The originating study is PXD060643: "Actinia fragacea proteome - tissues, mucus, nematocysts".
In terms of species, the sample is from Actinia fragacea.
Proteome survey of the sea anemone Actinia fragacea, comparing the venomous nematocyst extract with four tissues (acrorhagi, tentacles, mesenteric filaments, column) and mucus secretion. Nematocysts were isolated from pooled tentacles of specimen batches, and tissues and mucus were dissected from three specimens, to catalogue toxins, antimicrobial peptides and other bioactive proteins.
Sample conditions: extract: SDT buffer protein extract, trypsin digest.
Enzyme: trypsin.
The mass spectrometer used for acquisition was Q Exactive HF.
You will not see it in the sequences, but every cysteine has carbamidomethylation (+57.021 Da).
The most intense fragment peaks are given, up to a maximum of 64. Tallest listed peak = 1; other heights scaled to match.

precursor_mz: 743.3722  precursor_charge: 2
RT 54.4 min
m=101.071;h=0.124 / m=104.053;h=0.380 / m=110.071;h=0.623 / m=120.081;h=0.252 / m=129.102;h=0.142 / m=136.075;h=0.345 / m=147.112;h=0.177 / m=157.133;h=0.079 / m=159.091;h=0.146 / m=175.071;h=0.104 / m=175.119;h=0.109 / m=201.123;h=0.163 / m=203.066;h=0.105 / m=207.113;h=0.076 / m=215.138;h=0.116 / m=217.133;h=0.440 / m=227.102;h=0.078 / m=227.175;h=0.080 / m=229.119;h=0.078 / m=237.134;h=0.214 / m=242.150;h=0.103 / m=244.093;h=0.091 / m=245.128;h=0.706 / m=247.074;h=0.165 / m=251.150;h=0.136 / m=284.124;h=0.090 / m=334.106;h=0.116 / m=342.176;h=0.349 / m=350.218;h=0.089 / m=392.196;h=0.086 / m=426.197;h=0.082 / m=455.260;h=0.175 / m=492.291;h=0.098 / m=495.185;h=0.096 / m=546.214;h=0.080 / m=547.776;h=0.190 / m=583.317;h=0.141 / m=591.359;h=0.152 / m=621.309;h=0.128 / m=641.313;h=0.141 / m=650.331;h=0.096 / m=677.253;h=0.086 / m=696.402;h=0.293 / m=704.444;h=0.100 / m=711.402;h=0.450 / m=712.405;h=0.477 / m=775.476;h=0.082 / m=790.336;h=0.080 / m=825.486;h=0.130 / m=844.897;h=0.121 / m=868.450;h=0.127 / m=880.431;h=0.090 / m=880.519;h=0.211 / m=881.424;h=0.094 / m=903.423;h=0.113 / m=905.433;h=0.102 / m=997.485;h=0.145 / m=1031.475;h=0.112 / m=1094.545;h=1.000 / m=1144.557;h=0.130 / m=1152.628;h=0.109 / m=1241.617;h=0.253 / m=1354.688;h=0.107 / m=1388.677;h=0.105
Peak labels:
* 1094.545 = y10
* 245.128 = b2
* 217.133 = a2
* 136.075 = Y immonium
* 1241.617 = y11
* 120.081 = F immonium
* 547.776 = y10++
* 997.485 = y9
* 621.309 = y11++
* 868.450 = y8
* 175.119 = y1
* 1388.677 = y12
* 284.124 = int. PEG
* 392.196 = b3
Rank 1: PFFPEGSYVTSVR
Confidence in the match: 99%
Other contenders: n/a
Elemental formula: C70H100N16O20
Mass error: -0.1 ppm
Matched intensity: 34%
Bond coverage: 6 of 12
Order not fixed by the main ion series: G6-V12